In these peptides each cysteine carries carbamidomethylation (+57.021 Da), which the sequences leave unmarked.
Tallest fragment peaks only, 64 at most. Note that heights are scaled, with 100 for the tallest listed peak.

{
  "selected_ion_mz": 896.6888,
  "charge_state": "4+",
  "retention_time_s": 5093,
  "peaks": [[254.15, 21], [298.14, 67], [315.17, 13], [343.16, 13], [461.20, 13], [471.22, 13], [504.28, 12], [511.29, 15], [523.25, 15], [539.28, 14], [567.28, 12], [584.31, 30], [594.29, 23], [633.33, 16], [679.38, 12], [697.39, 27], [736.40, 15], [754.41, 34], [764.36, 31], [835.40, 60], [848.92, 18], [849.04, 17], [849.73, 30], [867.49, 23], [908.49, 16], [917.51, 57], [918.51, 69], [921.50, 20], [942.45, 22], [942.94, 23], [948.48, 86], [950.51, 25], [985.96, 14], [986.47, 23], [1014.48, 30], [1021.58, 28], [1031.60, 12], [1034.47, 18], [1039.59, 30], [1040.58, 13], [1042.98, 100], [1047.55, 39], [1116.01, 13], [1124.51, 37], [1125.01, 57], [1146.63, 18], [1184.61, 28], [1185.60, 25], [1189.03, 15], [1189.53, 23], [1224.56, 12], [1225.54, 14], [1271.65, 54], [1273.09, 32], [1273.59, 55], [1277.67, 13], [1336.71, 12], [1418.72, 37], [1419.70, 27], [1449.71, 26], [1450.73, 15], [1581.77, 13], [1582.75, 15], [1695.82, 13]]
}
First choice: LGDQGLLGITAPAEYGGSGMNYFSHVIAMEELSR
ID confidence: 99%
Modified residues: none | Elemental formula: C157H243N41O51S2 | Calculated mass: 3582.7123 Da | Precursor error: +3.8 ppm | Share of listed intensity explained: 66% | Observed mass: 3582.726 Da | Order not shown by the fragments: L1-G5, T10-A11, G19-M20, E31-R34
Marked peaks: 1042.98 -> y19 2+, 948.48 -> y8, 298.14 -> int(PAE), 835.40 -> y7, 1125.01 -> y20 2+ M+1, 1273.59 -> y23 2+ M+1, 1271.65 -> y11, 1047.55 -> y9, 1124.51 -> y20 2+, 1418.72 -> y12, 754.41 -> b8, 1273.09 -> y23 2+, 764.36 -> y6, 584.31 -> b6, 1014.48 -> y18 2+, 1039.59 -> b11, 1021.58 -> b11-H2O, 1184.61 -> y10, 697.39 -> b7, 867.49 -> b9, 1189.53 -> y21 2+ M+1, 942.45 -> y16 2+, 1034.47 -> y19-NH3 2+, 633.33 -> y5, 736.40 -> b8-H2O, 1189.03 -> y21 2+, 985.96 -> y17 2+, 1581.77 -> y13, 1116.01 -> y20-NH3 2+, 471.22 -> b5, 1695.82 -> y14, 461.20 -> int(PAEY), 504.28 -> y4, 567.28 -> b6-NH3, 679.38 -> b7-H2O, 1336.71 -> b14, 1224.56 -> y22 2+

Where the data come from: Proteolysis: trypsin. Peptides were fragmented with HCD.